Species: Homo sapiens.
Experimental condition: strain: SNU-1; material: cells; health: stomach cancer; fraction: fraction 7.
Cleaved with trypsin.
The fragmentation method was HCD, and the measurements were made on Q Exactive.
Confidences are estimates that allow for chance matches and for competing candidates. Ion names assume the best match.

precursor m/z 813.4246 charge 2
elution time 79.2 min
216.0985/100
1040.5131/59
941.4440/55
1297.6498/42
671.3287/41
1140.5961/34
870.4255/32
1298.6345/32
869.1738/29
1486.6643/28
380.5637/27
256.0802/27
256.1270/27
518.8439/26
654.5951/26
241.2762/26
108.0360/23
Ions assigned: 216.0985 [b2], 671.3287 [y5], 870.4255 [y7], 941.4440 [y8], 1040.5131 [y9], 1297.6498 [y12]
Candidates, best first: {"TNLSAVVAAQSNWEK[+8.0142]": "90%"}
Mods: a heavy SILAC label on K15; Calculated mass: 1624.8300 Da; Precursor error: +2.8 ppm; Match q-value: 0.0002; Protein match: Signal recognition particle subunit SRP72 (SRP72, O76094); Measured neutral mass: 1624.835 Da; Order not shown by the fragments: T1-N2, S4-V6, A9-Q10, S11-K15